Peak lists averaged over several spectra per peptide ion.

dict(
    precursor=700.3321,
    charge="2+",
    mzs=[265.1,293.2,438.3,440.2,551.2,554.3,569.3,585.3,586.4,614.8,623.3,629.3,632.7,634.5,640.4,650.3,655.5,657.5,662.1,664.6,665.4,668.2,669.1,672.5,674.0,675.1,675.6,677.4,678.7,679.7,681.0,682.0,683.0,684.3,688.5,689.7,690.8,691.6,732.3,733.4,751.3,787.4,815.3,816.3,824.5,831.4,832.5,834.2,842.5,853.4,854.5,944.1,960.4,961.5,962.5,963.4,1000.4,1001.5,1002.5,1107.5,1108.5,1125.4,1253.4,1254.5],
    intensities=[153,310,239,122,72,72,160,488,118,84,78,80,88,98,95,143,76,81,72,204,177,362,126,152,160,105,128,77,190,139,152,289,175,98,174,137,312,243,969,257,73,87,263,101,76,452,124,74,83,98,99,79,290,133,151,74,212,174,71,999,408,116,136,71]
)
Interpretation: YEFEVFFYQK
Confidence in the match: confident
Modified residues: none
Elemental formula: C71H90N12O18
Calculated monoisotopic mass: 1398.6496 Da
Share of listed intensity explained: 59%
Protein: Meiotically up-regulated gene 35 protein (mug35, O94435)
Residues the ladder does not order: Y1-E2
Labelled peaks: 1107.5 -> y8, 732.3 -> y5, 585.3 -> y4, 831.4 -> y6, 1108.5 -> y8 iso1, 668.2 -> b5, 293.2 -> b2, 960.4 -> y7, 815.3 -> b6, 733.4 -> y5 iso1, 438.3 -> y3, 569.3 -> b4, 265.1 -> a2, 962.5 -> b7, 650.3 -> b5-H2O, 1253.4 -> b9, 961.5 -> y7 iso1, 669.1 -> b5 iso1, 832.5 -> y6 iso1, 440.2 -> b3, 586.4 -> y4 iso1, 1125.4 -> b8, 816.3 -> b6 iso1, 963.4 -> b7 iso1, 554.3 -> y8++, 551.2 -> b4-H2O, 1254.5 -> b9 iso1

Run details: The origin of the sample is Schizosaccharomyces pombe. Fragment ions were generated by CID. Fragment masses are of low resolution, good to about 0.5 m/z.